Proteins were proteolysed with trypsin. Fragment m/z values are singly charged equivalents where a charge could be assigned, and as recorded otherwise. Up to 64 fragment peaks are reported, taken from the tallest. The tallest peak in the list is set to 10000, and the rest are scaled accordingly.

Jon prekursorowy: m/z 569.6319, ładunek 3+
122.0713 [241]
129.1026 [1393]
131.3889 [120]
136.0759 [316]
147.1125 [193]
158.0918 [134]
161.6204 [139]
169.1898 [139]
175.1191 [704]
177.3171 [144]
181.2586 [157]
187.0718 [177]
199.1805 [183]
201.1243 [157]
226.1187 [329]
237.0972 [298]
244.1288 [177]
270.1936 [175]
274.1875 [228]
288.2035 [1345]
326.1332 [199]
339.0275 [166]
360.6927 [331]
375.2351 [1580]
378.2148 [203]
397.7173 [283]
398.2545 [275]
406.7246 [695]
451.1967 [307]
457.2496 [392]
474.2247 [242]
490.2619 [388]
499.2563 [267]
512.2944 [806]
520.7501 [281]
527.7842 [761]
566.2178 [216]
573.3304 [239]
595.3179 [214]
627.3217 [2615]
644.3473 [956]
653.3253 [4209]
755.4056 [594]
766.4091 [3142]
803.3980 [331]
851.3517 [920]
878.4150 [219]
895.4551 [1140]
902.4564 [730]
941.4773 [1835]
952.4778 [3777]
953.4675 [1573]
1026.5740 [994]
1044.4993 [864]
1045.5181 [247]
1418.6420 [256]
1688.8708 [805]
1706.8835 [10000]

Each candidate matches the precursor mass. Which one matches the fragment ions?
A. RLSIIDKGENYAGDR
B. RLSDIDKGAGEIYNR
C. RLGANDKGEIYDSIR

Answer: C
b and y ions matched to peaks: 2 for A, 2 for B and 17 for C.

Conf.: confident, 99%
Fragment ions:
prec 1706.8835
y(5) 653.3253
y(8) 952.4778
y(6) 766.4091
b(6) 627.3217
b(9) 941.4773
y(3) 375.2351
y(2) 288.2035
y(7) 895.4551
b(5) 512.2944
b(10)²⁺ 527.7842
y(1) 175.1191
b(8)²⁺ 406.7246
b(7) 755.4056
y(4) 490.2619
immonium Y 136.0759
b(8)-H2O²⁺ 397.7173
b(4) 398.2545
y(7)-NH3 878.4150
b(7)²⁺ 378.2148
internal GE 187.0718
internal DK 244.1288
b(2) 270.1936
internal SI 201.1243
y(1)-NH3 158.0918